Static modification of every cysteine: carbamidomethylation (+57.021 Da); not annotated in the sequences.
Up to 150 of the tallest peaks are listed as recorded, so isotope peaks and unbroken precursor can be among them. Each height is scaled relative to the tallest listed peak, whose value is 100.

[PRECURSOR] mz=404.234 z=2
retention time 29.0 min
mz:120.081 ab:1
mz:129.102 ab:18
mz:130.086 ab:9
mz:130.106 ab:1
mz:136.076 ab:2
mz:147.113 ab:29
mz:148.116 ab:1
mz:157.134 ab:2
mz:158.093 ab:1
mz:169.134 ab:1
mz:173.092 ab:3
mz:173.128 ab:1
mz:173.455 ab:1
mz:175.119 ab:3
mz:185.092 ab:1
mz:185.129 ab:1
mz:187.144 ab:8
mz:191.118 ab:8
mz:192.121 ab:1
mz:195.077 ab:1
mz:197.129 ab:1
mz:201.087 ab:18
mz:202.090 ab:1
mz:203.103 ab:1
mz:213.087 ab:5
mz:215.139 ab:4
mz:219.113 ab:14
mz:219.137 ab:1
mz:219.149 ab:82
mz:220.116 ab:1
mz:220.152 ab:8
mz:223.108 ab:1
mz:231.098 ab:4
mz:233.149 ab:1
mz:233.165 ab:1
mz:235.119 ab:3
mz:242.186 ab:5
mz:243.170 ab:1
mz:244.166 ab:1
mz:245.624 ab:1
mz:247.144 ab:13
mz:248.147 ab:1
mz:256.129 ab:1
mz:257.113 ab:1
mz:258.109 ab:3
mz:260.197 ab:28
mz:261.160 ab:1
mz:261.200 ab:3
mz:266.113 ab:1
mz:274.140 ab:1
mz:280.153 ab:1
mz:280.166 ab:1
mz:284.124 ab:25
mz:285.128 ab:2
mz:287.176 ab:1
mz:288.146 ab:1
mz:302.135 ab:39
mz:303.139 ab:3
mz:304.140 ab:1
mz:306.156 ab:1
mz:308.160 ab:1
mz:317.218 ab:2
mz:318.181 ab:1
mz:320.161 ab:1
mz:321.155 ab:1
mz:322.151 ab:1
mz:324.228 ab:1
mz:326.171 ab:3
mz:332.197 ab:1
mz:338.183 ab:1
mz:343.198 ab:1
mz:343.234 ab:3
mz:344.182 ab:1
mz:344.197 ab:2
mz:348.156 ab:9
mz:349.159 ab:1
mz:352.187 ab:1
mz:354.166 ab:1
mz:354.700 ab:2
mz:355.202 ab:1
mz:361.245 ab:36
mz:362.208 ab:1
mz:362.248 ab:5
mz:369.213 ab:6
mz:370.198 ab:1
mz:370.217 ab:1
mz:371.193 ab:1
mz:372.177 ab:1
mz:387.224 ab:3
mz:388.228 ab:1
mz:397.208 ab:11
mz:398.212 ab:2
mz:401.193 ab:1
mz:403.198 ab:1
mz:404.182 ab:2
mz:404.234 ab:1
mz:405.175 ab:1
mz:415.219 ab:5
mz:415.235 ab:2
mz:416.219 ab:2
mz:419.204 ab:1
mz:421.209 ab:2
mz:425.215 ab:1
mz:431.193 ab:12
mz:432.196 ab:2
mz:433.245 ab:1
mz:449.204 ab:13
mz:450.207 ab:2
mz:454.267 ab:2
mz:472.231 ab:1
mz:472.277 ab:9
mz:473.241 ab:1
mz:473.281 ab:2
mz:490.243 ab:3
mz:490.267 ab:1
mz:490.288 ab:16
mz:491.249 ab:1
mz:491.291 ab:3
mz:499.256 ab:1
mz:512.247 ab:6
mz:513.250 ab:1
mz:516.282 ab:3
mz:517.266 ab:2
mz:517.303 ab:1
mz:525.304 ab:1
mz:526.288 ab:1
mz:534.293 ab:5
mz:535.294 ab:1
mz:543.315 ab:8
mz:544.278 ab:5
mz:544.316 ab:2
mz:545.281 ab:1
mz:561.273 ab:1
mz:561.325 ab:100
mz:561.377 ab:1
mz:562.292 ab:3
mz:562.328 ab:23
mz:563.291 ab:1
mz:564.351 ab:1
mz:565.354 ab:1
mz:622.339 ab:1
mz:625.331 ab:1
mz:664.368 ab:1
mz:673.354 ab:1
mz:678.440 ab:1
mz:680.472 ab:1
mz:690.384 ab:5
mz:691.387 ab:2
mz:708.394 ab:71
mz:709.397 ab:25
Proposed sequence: VFAETLK (0.99)
Modifications: none
Chemical formula: C38H62N8O11
Calculated monoisotopic mass: 806.4538 Da
Share of listed intensity explained: 83%
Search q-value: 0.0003
Fragment matches: [(120.081, "F immonium"), (129.102, "y1-H2O"), (130.086, "y1-NH3"), (130.106, "y1-H2O iso1"), (147.113, "y1"), (148.116, "y1 iso1"), (173.092, "internal-AE-CO"), (187.144, "internal-TL-CO"), (191.118, "internal-FA-CO"), (192.121, "internal-FA-CO iso1"), (197.129, "internal-TL-H2O"), (201.087, "internal-AE"), (202.090, "internal-AE iso1"), (203.103, "internal-ET-CO"), (213.087, "internal-ET-H2O"), (215.139, "internal-TL"), (219.113, "internal-FA"), (219.149, "a2"), (220.116, "internal-FA iso1"), (220.152, "a2 iso1"), (231.098, "internal-ET"), (242.186, "y2-H2O"), (243.170, "y2-NH3"), (247.144, "b2"), (248.147, "b2 iso1"), (260.197, "y2"), (261.200, "y2 iso1"), (284.124, "internal-AET-H2O"), (285.128, "internal-AET-H2O iso1"), (302.135, "internal-AET"), (303.139, "internal-AET iso1"), (304.140, "internal-AET iso2"), (318.181, "b3"), (326.171, "internal-ETL-H2O"), (343.234, "y3-H2O"), (344.182, "internal-ETL"), (348.156, "internal-FAE"), (349.159, "internal-FAE iso1"), (354.700, "y6(2+)"), (355.202, "y6(2+) iso1"), (361.245, "y3"), (362.248, "y3 iso1"), (404.234, "parent(2+)"), (415.219, "internal-AETL"), (416.219, "internal-AETL iso1"), (449.204, "internal-FAET"), (450.207, "internal-FAET iso1"), (472.277, "y4-H2O"), (473.281, "y4-H2O iso1"), (490.288, "y4"), (491.291, "y4 iso1"), (543.315, "y5-H2O"), (544.316, "y5-H2O iso1"), (561.325, "y5"), (562.328, "y5 iso1"), (690.384, "y6-H2O"), (691.387, "y6-H2O iso1"), (708.394, "y6"), (709.397, "y6 iso1")]

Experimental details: The study covers Sulfurospirillum multivorans and Sulfurospirillum cavolei NBRC 109482. Recorded for this sample: material: cells; extract: crude extract, short SDS gel cleanup. Digestion protease: trypsin. Instrument: Orbitrap Fusion (fragmentation by HCD).